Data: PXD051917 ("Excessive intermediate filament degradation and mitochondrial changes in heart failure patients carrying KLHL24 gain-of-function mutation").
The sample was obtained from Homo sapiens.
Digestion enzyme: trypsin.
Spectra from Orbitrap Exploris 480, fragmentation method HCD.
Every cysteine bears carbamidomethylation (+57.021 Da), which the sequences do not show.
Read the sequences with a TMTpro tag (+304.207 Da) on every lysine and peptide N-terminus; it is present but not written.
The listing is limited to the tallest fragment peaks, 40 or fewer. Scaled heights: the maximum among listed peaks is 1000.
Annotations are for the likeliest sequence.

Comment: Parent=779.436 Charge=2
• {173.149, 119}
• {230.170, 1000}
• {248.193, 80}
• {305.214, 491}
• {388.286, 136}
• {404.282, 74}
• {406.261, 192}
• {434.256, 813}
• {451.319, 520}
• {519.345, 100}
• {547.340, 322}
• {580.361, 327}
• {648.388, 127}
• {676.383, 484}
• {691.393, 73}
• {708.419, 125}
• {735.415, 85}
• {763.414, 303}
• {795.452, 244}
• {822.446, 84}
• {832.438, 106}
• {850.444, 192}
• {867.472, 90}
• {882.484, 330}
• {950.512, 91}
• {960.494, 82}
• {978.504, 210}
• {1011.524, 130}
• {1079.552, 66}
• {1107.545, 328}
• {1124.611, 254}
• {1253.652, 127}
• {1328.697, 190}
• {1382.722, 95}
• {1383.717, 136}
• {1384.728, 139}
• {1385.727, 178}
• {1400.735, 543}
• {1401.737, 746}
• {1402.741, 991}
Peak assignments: 451.32 y1, 580.36 y2, 708.42 y3, 795.45 y4, 882.48 y5, 1011.52 y6, 1124.61 y7, 434.26 b1, 547.34 b2, 676.38 b3, 763.41 b4, 850.44 b5, 978.50 b6, 1107.55 b7, 691.39 y3-NH3, 832.44 b5-H2O, 960.49 b6-H2O, 406.26 a1, 519.35 a2, 648.39 a3, 735.42 a4, 822.45 a5, 950.51 a6, 1079.55 a7, 305.21 intact tag
Rank 1: ELESSQEK 99%
Elemental formula: C54[13C]14H114N12[15N]4O24 | Calculated monoisotopic mass: 1556.8543 Da | Bond coverage: 7 of 7 | Taxon: Homo sapiens